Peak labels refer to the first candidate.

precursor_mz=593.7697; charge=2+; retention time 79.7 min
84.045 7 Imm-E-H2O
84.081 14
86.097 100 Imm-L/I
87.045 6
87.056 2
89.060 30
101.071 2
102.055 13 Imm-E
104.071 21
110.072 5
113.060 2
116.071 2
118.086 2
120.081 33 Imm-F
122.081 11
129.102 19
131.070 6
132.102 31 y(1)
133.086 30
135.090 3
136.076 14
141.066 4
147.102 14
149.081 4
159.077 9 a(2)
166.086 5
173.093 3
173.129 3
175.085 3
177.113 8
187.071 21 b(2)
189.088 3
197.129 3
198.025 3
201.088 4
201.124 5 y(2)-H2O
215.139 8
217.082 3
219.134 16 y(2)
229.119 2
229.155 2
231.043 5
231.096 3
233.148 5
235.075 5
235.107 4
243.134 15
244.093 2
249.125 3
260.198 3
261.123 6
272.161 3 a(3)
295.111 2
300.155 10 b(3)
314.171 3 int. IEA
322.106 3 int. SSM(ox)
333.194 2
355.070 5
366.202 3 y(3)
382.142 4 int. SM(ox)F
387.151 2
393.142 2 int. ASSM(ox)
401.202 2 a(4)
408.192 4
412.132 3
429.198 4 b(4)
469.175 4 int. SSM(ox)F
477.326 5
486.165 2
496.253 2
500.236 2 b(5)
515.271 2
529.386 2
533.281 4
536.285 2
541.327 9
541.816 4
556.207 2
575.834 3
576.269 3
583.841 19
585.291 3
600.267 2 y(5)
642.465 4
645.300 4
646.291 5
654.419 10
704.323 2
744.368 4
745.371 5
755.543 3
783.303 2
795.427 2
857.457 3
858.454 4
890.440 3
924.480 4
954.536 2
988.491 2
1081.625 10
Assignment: GEIEASSM(ox)FSL - high
Modifications: oxidation on M8 | Share of listed intensity explained: 38% | Stretches of unproven order: G1-E2, S7-M8

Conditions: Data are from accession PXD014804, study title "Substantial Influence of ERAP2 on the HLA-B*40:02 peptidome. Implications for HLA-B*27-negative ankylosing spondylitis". Sample species: Homo sapiens. Prep note: protease digestion skipped. Fragment spectra were generated by HCD and measured on Q Exactive.